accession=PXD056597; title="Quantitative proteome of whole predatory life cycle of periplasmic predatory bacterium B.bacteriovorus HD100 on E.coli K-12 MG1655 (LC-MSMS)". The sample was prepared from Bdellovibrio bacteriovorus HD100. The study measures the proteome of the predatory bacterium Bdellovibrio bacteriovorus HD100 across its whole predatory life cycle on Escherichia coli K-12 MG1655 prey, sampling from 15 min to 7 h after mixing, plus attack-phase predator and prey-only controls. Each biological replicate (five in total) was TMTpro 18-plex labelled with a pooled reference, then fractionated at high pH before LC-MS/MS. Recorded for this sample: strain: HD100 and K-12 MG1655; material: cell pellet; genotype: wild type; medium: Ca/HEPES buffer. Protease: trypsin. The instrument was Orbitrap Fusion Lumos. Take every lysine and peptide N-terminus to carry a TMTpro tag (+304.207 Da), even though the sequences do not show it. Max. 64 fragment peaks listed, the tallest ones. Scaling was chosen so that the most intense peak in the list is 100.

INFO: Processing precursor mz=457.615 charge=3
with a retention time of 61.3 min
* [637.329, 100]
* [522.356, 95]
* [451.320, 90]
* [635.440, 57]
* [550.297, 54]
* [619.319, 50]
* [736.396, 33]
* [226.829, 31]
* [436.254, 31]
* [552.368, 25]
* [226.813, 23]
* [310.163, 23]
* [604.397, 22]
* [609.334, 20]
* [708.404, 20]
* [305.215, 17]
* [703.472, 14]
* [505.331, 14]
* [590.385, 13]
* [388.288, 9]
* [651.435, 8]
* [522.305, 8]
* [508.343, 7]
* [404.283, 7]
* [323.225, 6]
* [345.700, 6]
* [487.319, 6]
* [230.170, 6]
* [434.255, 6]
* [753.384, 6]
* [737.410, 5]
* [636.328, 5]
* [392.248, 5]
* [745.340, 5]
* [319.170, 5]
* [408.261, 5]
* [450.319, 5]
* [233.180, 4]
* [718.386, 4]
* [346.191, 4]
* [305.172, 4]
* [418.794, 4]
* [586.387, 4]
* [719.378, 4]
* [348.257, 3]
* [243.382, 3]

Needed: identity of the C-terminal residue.
K, lysine.

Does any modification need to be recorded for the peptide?
No, nothing to report.

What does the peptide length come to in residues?
A total of 7 residues.

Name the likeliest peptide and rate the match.
MNSVLAK [0.99]

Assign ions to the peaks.
b3 = 637.33; y2 = 522.36; y1 = 451.32; y3 = 635.44; b2 = 550.30; b3-18 = 619.32; b4 = 736.40; b1 = 436.25; a3 = 609.33; a4 = 708.40; intact tag = 305.22; y2-17 = 505.33; a2 = 522.31; a1 = 408.26; b4-18 = 718.39; b4-17 = 719.38

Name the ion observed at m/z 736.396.
m/z 736.396 is b4: the first 4 residues (MNSV), charge 1+.